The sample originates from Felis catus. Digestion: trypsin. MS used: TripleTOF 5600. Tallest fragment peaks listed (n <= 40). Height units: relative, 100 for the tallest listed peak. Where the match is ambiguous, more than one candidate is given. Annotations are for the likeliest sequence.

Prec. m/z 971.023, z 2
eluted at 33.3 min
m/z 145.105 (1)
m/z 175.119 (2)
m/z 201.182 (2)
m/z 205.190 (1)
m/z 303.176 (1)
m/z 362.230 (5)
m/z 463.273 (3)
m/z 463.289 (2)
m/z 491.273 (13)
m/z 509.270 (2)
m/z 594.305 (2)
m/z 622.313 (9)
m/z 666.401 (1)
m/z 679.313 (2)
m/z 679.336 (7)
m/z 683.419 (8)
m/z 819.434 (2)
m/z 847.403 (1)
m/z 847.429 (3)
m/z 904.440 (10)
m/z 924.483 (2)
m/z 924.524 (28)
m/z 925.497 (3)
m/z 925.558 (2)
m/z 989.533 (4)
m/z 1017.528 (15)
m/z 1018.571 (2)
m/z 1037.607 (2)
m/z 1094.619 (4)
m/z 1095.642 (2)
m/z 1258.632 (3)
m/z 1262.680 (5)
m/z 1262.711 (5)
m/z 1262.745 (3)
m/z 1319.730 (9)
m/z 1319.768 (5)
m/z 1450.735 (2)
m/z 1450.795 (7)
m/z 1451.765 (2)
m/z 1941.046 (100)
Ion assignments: 175.119 -> y1 +R; 303.176 -> y3 +GA; 683.419 -> y7; 924.524 -> y10 +P[+15.9949]GA; 1037.607 -> y11 +I; 1094.619 -> y12 +G; 1262.711 -> y14 +PA; 1319.730 -> y15 +G; 1450.795 -> y16 +M; 362.230 -> b1 +[+304.2054]-G; 491.273 -> b2 +E; 622.313 -> b3 +M; 679.336 -> b4 +G; 847.429 -> b6 +PA; 904.440 -> b7 +G; 1017.528 -> b8 +I; 1258.632 -> b11 +P[+15.9949]GA; 666.401 -> y7-NH3; 463.289 -> a2; 819.434 -> a6; 989.533 -> a8; 1941.046 -> precursor; 509.270 -> int PAGIP[+15.9949]G
Sequence: [+304.2054]-GEMGPAGIP[+15.9949]GAPGLIGAR 99%
Modifications: an iTRAQ 8-plex tag on the N-terminus and oxidation on P9; Elemental formula: C77[13C]7H141N24[15N]O25S; Source protein: Collagen type III alpha 1 chain (COL3A1, A0ABI7YMF6); Protein positions: 401-418; Taxon: Felis catus; Measured neutral mass: 1940.031 Da